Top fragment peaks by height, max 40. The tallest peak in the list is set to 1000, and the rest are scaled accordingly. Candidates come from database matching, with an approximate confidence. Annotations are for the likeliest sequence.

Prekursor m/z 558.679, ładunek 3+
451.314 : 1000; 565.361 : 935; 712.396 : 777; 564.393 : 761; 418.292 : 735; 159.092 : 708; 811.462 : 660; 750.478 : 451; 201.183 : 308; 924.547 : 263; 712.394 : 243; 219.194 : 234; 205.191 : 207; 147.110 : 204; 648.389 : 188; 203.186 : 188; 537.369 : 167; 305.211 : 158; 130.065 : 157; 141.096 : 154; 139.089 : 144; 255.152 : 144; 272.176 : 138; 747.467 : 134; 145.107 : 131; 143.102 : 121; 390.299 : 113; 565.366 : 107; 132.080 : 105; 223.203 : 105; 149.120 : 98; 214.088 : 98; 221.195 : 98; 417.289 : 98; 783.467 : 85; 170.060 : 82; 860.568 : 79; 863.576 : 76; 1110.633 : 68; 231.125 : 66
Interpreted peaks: y1 at 451.314 | y2 at 564.393 | y3 at 750.478 | y4 at 863.576 | b1 at 418.292 | b2 at 565.366 | b3 at 712.396 | b4 at 811.462 | b5 at 924.547 | b6 at 1110.633 | b4-CH4SO at 747.467 | a1 at 390.299 | a2 at 537.369 | a4 at 783.467 | immonium W at 159.092 | whole tag at 305.211
Proposed peptides:
- [iTRAQ8plex]-LFM[Oxidation]VLWLK[iTRAQ8plex] (confidence 0.99)
Calculated mass: 1673.0200 Da
Cleavages seen: 7 of 7
From protein: Chloride intracellular channel protein 1 (CLIC1, O00299)
Organism: Homo sapiens
Stretches of unproven order: none

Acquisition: Material from Homo sapiens was analysed. Conditions of this sample: strain: Calu-3; material: cells. Protease used: trypsin. These spectra were measured on TripleTOF 5600.